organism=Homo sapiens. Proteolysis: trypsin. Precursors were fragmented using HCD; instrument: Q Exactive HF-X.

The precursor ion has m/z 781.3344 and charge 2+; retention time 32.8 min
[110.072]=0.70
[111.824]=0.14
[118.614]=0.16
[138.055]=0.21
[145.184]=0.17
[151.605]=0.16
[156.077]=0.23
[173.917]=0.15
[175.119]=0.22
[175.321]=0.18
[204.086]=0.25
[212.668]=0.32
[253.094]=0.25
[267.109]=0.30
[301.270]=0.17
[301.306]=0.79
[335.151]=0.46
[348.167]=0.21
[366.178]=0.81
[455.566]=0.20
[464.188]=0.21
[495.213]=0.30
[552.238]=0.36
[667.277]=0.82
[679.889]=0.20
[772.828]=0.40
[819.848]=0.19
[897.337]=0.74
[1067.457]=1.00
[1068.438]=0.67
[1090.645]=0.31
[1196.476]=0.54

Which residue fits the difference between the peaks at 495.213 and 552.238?
The separation is 57.025, consistent with glycine (G) at residue mass 57.021.

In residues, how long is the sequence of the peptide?
Peptide length = 12 residues.

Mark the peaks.
1067.46: y8; 667.28: y10++; 366.18: b3; 897.34: y6; 110.07: immonium H; 1196.48: y9; 335.15: y2; 772.83: precursor-NH3++; 552.24: b5; 267.11: int. HE; 495.21: b4; 253.09: int. DH; 175.12: y1; 464.19: y3; 348.17: b3-H2O

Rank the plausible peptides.
* LDHEGIC(+57.02)C(+57.02)IEC(+57.02)R, 99%

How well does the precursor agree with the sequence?
Calc. m/z 781.3314, error +3.8 ppm.

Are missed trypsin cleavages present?
There are none.